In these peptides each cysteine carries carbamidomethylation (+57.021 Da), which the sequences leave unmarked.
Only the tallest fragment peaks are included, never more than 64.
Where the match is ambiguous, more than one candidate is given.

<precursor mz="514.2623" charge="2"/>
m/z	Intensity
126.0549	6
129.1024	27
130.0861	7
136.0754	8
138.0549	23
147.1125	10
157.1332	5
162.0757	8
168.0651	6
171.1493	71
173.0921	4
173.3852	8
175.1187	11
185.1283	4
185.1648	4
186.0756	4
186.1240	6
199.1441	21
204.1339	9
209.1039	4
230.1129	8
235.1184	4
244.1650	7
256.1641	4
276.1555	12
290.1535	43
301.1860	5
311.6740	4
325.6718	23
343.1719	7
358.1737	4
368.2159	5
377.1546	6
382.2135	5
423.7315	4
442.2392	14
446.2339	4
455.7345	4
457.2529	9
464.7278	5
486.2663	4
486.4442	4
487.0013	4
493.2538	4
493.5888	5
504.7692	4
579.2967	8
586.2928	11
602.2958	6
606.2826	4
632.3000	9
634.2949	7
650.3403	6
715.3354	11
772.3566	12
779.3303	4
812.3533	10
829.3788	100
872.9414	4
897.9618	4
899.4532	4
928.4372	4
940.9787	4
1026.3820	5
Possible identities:
  VVGGEEARPN [very strong]
Formula: C42H70N14O16 | Monoisotopic mass: 1026.5094 Da | Mass error: +0.6 ppm | Backbone bonds with an ion: 7 of 9 | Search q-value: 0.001 | Measured neutral mass: 1026.510 Da | Termini: one end was not made by the enzyme | Order not fixed by the main ion series: A7-R8, P9-N10
Ions assigned:
mz,ion
171.1493,a2
199.1441,b2
230.1129,y2
256.1641,b3
358.1737,y6²⁺
457.2529,y4
464.7278,y9²⁺
586.2928,y5
715.3354,y6
772.3566,y7
812.3533,y8-NH3
829.3788,y8
928.4372,y9

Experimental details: Label-free metaproteomics of stool microbes from healthy volunteers and ulcerative colitis patients, run in parallel with 16S rRNA sequencing, to find proteins differing between the groups. A subset of samples was also enriched with a biotinylated fluorophosphonate probe to profile active serine hydrolases. Sample conditions: organism: human gut microbiota; material: fecal microbes (stool). Cleavage enzyme: trypsin. Instrument: Orbitrap Fusion, HCD.